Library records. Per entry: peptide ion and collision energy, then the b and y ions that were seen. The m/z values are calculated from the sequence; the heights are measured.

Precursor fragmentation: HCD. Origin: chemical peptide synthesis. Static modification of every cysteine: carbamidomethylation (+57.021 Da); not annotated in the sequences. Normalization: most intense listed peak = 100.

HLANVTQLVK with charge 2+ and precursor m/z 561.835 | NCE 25
147.113 = 14 (y1) | 246.181 = 10 (y2) | 251.150 = 83 (b2) | 318.677 = 1 (b6²⁺) | 322.187 = 7 (b3)
359.265 = 3 (y3) | 382.706 = 5 (b7²⁺) | 436.230 = 2 (b4) | 439.248 = 9 (b8²⁺) | 487.324 = 3 (y4)
488.782 = 3 (b9²⁺) | 493.306 = 1 (y9²⁺) | 535.299 = 5 (b5) | 588.372 = 9 (y5) | 636.346 = 2 (b6)
687.440 = 4 (y6) | 764.405 = 17 (b7) | 801.483 = 16 (y7) | 872.520 = 100 (y8) | 877.489 = 19 (b8)
976.557 = 14 (b9) | 985.604 = 30 (y9)

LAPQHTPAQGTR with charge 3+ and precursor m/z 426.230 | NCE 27
175.119 = 2 (y1) | 185.128 = 24 (b2) | 315.172 = 10 (y6²⁺) | 333.188 = 7 (y3) | 365.696 = 3 (y7²⁺)
434.225 = 14 (y8²⁺) | 461.247 = 9 (y4) | 498.254 = 5 (y9²⁺) | 532.284 = 4 (y5) | 546.781 = 100 (y10²⁺)
582.299 = 20 (y11²⁺) | 629.337 = 26 (y6) | 730.384 = 11 (y7) | 867.443 = 16 (y8)

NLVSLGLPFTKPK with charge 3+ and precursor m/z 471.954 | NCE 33
147.113 = 4 (y1) | 228.134 = 30 (b2) | 237.158 = 1 (y4²⁺) | 244.166 = 24 (y2) | 327.203 = 14 (b3)
359.218 = 72 (y6²⁺) | 372.261 = 8 (y3) | 414.235 = 2 (b4) | 415.760 = 2 (y7²⁺) | 444.271 = 4 (y8²⁺)
473.308 = 20 (y4) | 500.813 = 7 (y9²⁺) | 527.319 = 1 (b5) | 544.329 = 12 (y10²⁺) | 584.340 = 6 (b6)
593.863 = 6 (y11²⁺) | 620.377 = 24 (y5) | 650.405 = 1 (y12²⁺) | 697.424 = 1 (b7) | 717.429 = 100 (y6)
830.513 = 5 (y7) | 887.535 = 20 (y8) | 1000.619 = 5 (y9) | 1087.651 = 4 (y10)

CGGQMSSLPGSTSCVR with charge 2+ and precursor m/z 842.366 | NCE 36
175.119 = 20 (y1) | 218.059 = 7 (b2) | 275.081 = 12 (b3) | 403.139 = 8 (b4) | 766.351 = 4 (y7)
863.404 = 100 (y8) | 976.488 = 13 (y9) | 1063.520 = 15 (y10) | 1150.552 = 20 (y11) | 1281.593 = 17 (y12)